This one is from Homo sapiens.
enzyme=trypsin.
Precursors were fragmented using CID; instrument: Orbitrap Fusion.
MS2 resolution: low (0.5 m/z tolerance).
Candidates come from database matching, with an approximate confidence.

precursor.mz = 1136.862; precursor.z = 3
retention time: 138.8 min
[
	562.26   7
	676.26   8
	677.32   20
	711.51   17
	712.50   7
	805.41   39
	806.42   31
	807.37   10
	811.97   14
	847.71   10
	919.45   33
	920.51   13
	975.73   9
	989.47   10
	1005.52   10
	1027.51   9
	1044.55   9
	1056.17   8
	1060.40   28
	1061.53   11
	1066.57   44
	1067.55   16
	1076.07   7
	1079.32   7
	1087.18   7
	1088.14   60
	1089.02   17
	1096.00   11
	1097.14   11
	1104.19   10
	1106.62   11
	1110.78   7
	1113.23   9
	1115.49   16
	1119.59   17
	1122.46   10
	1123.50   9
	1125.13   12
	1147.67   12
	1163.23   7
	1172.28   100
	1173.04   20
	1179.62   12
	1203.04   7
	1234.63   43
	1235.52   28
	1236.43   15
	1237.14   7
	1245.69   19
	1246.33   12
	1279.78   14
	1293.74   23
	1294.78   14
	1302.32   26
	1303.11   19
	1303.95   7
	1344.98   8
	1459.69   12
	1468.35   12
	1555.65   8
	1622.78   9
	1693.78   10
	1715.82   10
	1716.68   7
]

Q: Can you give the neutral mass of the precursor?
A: 3407.564 Da, found by subtracting 1.00728 from the m/z and multiplying the difference by 3.

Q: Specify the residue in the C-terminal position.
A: Arginine (R).

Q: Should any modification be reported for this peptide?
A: Yes, the peptide carries a TMTpro tag on the N-terminus and carbamidomethylation on C14.

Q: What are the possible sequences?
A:
1. [+304.2071]-LEEEPSASSPQYAC[+57.0215]DFNLFLEDSADNR: 99%

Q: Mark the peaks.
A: 562.26 is y5, 677.32 is y6 +D, 919.45 is y8 +LE, 1066.57 is y9 +F, 1179.62 is y10 +L, 1293.74 is y11 +N, 1555.65 is y13 +DF, 1715.82 is y14 +C[+57.0215], 975.73 is y16++ +YA, 1088.14 is y18++ +PQ, 676.26 is b3 +[+304.2071]-LEE, 805.41 is b4 +E, 989.47 is b6 +PS, 1060.40 is b7 +A, 1147.67 is b8 +S, 1234.63 is b9 +S, 1459.69 is b11 +PQ, 1622.78 is b12 +Y, 1693.78 is b13 +A, 847.71 is b13++, 1115.49 is b17++, 1172.28 is b18++ +L, 1302.32 is b20++ +FL, 1106.62 is b17-H2O++, 1163.23 is b18-H2O++, 1119.59 is a8, 920.51 is y8 13C, 1061.53 is b7 13C, 1067.55 is y9 13C, 1235.52 is b9 13C, 1294.78 is y11 13C, 1716.68 is y14 13C

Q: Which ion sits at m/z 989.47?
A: The signal at m/z 989.47 corresponds to b6, namely the first 6 residues (LEEEPS), charge 1+.

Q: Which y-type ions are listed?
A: y5, y6, y8, y9, y10, y11, y13, y14, y16 and y18.

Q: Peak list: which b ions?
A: b3, b4, b6, b7, b8, b9, b11, b12, b13, b17, b18 and b20.

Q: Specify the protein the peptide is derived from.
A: DNA excision repair protein ERCC-6-like (ERCC6L, Q2NKX8), residues 938 to 964.